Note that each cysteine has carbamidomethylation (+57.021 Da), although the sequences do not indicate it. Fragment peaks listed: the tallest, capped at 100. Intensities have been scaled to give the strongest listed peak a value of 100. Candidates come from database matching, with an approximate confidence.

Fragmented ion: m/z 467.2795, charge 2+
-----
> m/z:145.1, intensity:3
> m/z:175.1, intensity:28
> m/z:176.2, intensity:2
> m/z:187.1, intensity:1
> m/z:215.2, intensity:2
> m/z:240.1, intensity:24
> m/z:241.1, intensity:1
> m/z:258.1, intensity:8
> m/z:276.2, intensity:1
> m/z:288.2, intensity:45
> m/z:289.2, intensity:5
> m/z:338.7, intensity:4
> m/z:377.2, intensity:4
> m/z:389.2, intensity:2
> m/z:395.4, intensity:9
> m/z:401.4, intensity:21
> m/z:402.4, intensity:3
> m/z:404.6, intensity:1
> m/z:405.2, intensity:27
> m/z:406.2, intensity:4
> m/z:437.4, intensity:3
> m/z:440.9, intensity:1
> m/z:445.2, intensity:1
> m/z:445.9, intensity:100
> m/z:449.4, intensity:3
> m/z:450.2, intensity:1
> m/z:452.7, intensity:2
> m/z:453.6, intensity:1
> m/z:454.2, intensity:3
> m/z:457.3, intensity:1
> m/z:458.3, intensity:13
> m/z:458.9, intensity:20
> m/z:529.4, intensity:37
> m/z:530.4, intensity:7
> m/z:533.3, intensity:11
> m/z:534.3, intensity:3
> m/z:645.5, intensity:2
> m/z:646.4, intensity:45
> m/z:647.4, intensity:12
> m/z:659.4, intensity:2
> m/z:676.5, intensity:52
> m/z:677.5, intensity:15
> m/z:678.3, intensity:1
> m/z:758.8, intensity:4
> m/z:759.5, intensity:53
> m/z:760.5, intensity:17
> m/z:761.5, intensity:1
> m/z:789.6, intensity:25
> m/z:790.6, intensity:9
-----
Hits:
* (carb)-TLFQLLR (prob. 0.90)
Mods: carbamylation on the N-terminus
Error: +0.1 ppm
Cleavages seen: 6 of 6
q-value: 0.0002
Source protein: NADH dehydrogenase [ubiquinone] 1 beta subcomplex subunit 1 (Ndufb1, P0DN34)
Residues: 2-8
Organism: Mus musculus
Ion assignments: 145.1: b1, 175.1: y1, 240.1: b2-H2O, 258.1: b2, 288.2: y2, 338.7: y5++, 377.2: a3, 395.4: y6++, 401.4: y3, 402.4: y3 13C, 405.2: b3, 406.2: b3 13C, 458.3: p-H2O++, 529.4: y4, 530.4: y4 13C, 533.3: b4, 534.3: b4 13C, 646.4: b5, 647.4: b5 13C, 676.5: y5, 677.5: y5 13C, 759.5: b6, 760.5: b6 13C, 789.6: y6, 790.6: y6 13C

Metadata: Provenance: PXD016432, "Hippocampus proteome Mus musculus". The sample under study is from Mus musculus. The digesting enzyme was trypsin. Tandem mass spectra were obtained on Orbitrap Fusion ETD by means of CID fragmentation. Expect fragment mass errors of up to 0.5 m/z.